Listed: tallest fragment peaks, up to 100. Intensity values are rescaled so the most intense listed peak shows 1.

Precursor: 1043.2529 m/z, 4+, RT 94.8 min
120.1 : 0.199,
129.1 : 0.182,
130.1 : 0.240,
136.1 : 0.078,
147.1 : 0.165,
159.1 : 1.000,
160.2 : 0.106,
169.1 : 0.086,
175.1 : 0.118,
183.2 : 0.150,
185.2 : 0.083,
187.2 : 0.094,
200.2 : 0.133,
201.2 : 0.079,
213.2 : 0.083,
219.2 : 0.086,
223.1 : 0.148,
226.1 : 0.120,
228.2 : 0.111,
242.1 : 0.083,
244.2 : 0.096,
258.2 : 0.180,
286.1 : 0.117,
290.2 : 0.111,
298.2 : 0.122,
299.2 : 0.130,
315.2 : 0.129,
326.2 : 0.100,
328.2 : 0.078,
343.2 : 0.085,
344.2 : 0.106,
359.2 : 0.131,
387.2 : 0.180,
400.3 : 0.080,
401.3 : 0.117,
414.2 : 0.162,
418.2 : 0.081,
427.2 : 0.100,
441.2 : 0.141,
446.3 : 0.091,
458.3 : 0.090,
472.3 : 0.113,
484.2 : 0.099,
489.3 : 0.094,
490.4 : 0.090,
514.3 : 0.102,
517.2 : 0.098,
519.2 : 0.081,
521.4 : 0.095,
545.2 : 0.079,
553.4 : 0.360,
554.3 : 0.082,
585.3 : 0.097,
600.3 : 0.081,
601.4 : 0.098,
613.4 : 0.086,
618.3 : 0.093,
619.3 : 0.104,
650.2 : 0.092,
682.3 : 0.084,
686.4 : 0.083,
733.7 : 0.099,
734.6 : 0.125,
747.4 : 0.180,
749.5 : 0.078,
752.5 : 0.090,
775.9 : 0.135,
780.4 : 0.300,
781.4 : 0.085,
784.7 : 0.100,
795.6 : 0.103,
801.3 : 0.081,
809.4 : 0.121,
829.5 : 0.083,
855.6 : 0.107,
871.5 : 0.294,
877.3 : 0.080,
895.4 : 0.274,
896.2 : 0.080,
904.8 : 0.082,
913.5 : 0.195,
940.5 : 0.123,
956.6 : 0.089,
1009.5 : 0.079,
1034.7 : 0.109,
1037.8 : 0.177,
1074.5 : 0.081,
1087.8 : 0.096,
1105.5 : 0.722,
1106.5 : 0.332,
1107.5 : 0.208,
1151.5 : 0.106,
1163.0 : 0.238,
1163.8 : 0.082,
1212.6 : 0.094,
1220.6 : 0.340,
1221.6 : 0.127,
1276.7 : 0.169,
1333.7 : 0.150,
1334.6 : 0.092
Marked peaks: 120.1 imm F, 129.1 y1-H2O+, 136.1 imm Y, 147.1 y1+, 159.1 imm W, 223.1 a2+, 242.1 y2-H2O+, 414.2 b7++, 521.4 y4+ or b9++, 553.4 y10++, 780.4 y7+, 781.4 y7+ iso1, 809.4 b7-H2O+, 895.4 y8+, 896.2 y8+ iso1, 940.5 b8+, 1105.5 y10+, 1106.5 y10+ iso1, 1163.0 b21++, 1212.6 b22++, 1220.6 y11+, 1221.6 y11+ iso1, 1276.7 b23++, 1333.7 y12+, 1334.6 y12+ iso1
Likeliest peptide: SYPQHTIITEESGEHVGTDQDVQWVIDPLDGTTNFIK
Confidence: almost certain
Modifications: none
Formula: C184H277N47O64
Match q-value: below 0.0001
Precursor neutral mass: 4168.982 Da

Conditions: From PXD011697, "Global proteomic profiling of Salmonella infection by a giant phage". The sample originates from Salmonella phage SPN3US. Recorded for this sample: material: cells; medium: M9CA medium with glucose. For digestion, trypsin was used. Data acquired on Orbitrap Fusion Lumos. Fragment masses are of low resolution, good to about 0.5 m/z.